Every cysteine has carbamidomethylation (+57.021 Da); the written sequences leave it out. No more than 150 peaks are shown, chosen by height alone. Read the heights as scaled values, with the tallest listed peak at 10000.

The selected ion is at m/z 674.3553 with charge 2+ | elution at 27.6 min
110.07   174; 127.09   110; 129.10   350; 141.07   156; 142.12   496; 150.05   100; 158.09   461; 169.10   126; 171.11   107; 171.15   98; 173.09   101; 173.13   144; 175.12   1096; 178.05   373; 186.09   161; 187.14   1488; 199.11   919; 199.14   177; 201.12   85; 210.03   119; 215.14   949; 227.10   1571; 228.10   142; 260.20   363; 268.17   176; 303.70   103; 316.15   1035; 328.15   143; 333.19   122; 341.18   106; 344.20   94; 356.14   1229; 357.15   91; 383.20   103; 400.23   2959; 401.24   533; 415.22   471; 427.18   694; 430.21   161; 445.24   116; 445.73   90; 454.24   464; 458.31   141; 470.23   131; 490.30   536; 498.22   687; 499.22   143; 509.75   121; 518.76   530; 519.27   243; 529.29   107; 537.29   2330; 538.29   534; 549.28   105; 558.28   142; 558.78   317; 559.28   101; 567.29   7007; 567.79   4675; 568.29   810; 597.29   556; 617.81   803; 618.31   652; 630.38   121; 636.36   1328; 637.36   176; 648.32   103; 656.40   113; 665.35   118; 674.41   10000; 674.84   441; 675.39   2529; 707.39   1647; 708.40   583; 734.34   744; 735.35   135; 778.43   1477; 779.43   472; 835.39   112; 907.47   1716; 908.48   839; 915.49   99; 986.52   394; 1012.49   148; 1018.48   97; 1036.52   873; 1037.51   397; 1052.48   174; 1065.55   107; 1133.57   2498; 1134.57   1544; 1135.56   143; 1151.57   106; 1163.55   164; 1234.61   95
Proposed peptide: ITPEEAAVHPQR - 99%
Modifications: none
Molecular formula: C58H94N18O19
Intensity explained: 67%
Source protein: Serine/threonine protein phosphatase PstP (RAM_00275, A0A9R0U4L3)
Taxon: Amycolatopsis mediterranei
Measured neutral mass: 1346.696 Da
Stretches of unproven order: P10-Q11
Fragment ions:
imm. H 110.07
y1-17 158.09
AV internal 171.11
y1 175.12
a2 187.14
TP internal 199.11
b2 215.14
PE internal 227.10
TPE internal 328.15
PEE internal 356.14
PEE internal+i 357.15
y3-17 383.20
y3 400.23
y3+i 401.24
PEEA internal 427.18
y8-18(2+) 445.24
y8-18(2+)+i 445.73
y8(2+) 454.24
PEEAA internal 498.22
PEEAA internal+i 499.22
y9-18(2+) 509.75
y9(2+) 518.76
y4 537.29
y4+i 538.29
y10-18(2+) 558.28
y10-17(2+) 558.78
y10-17(2+)+i 559.28
y10(2+) 567.29
y10(2+)+i 567.79
y10(2+)+2i 568.29
PEEAAV internal 597.29
y11(2+) 617.81
y11(2+)+i 618.31
y5 636.36
y5+i 637.36
parent-18(2+) 665.35
y6 707.39
y6+i 708.40
y7 778.43
y7+i 779.43
y8 907.47
y8+i 908.48
y9 1036.52
y10 1133.57
y10+i 1134.57
y11 1234.61

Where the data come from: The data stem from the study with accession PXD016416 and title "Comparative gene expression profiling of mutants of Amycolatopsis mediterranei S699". Sample origin: Amycolatopsis mediterranei S699. Conditions of this sample: material: cells. Proteins were subjected to digestion with trypsin. The instrument was Q Exactive.